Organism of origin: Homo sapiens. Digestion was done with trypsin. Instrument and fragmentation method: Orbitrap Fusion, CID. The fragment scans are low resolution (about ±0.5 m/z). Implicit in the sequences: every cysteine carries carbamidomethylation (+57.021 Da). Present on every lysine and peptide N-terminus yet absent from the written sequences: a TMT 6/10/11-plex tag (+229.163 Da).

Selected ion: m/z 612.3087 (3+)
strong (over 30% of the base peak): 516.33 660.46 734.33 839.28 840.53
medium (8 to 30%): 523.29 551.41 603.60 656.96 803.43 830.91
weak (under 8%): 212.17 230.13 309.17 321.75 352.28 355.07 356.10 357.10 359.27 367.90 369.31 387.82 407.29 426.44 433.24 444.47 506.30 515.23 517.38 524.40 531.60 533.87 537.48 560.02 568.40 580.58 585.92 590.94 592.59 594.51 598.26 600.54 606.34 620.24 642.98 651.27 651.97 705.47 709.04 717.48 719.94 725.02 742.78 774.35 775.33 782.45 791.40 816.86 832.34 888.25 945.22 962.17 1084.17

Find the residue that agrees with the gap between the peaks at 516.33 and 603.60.
A residue mass of 87.03, that of serine (S), matches the observed gap of 87.27.

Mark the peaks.
352.28 -> y3-NH3, 369.31 -> y3, 426.44 -> y4, 506.30 -> y5-NH3, 516.33 -> b4, 517.38 -> b4 M+1, 523.29 -> y5, 524.40 -> y5 M+1, 531.60 -> y11(2+), 551.41 -> b12(2+), 560.02 -> y12(2+), 603.60 -> b5, 656.96 -> b14(2+), 660.46 -> y15(2+) or b6, 705.47 -> b15(2+), 734.33 -> y7, 774.35 -> b8, 775.33 -> b8 M+1, 782.45 -> b17(2+), 803.43 -> a9, 830.91 -> b18(2+)

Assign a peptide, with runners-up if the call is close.
* GGGDSGGGGGGRPNPGPPR (near certain)

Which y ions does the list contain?
y3, y4, y5, y7, y11 and y12.

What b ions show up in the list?
b4, b5, b8, b12, b14, b15, b17 and b18.

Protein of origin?
APC membrane recruitment protein 2 (AMER2, Q8N7J2), residues 125 to 143.